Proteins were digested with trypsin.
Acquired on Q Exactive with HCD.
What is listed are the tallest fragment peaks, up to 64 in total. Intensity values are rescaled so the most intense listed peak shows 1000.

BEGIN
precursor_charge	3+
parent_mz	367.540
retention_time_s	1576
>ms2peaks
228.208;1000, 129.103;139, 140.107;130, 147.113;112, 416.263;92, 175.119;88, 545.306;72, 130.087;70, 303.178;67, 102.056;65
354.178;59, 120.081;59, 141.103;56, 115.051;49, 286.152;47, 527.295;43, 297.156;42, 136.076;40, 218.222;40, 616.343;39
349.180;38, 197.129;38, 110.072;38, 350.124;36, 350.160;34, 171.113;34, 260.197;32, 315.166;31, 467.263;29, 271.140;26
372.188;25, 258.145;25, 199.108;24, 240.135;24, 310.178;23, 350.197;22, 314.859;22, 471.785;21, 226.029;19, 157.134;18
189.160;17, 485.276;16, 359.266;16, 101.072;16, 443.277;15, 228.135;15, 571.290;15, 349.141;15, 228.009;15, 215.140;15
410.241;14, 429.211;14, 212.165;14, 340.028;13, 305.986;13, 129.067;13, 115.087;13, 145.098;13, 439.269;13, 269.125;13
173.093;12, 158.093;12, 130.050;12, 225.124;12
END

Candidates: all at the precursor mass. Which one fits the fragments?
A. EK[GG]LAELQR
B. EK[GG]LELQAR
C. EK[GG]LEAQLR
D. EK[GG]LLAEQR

Choose A, EK[GG]LAELQR. Match counts for b and y ions: 7 for A, 4 for B, 5 for C and 5 for D.

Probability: 99%
Peak annotations: y1 = 175.119, y2 = 303.178, y3 = 416.263, y4 = 545.306, y5 = 616.343, b2 = 372.188, b3 = 485.276, y1-NH3 = 158.093, y2-NH3 = 286.152, y4-H2O = 527.295, b2-H2O = 354.178, b3-H2O = 467.263, a1 = 102.056, imm(Q) = 101.072